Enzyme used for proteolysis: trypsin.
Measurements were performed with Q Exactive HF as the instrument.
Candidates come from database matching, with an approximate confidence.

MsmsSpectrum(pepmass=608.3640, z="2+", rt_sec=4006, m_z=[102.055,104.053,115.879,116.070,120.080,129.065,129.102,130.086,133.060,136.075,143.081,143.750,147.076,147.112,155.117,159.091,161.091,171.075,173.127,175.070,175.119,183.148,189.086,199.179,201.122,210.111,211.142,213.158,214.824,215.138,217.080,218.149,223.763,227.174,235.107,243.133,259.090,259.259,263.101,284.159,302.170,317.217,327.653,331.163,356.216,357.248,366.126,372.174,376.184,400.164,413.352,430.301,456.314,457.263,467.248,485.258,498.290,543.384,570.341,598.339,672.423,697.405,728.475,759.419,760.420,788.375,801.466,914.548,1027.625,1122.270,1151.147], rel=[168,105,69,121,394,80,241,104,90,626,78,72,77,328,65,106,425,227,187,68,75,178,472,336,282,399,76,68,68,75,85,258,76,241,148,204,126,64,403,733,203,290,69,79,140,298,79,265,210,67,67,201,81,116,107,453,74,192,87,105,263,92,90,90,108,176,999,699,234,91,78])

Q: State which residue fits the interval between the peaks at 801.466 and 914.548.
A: Spacing 113.082 -> leucine or isoleucine (L/I), residue mass 113.084.

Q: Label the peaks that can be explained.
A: 147.112 is y1 | 218.149 is y2 | 317.217 is y3 | 430.301 is y4 | 543.384 is y5 | 672.423 is y6 | 801.466 is y7 | 914.548 is y8 | 1027.625 is y9 | 189.086 is b2 | 302.170 is b3 | 129.102 is y1-H2O | 130.086 is y1-NH3 | 201.122 is y2-NH3 | 171.075 is b2-H2O | 284.159 is b3-H2O | 161.091 is a2 | 199.179 is internal LL-CO | 213.158 is internal IV | 215.138 is internal LE-CO | 227.174 is internal LL | 243.133 is internal LE | 259.090 is internal EE | 356.216 is internal LLE | 372.174 is internal LEE | 485.258 is internal LLEE | 102.055 is E immonium

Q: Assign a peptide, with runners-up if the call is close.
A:
1. TSLLEEIIVAK [0.99]

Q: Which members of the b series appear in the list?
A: b2 and b3.

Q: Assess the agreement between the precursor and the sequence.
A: Expected m/z 608.3634; deviation +1.0 ppm.

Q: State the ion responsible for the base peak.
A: At m/z 801.466 the ion is y7, which denotes the last 7 residues (EEIIVAK), charge 1+.

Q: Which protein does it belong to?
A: Uncharacterized protein LOC116305922 (LOC116305922, A0A6P8IX98, Actinia tenebrosa), residues 165 to 175.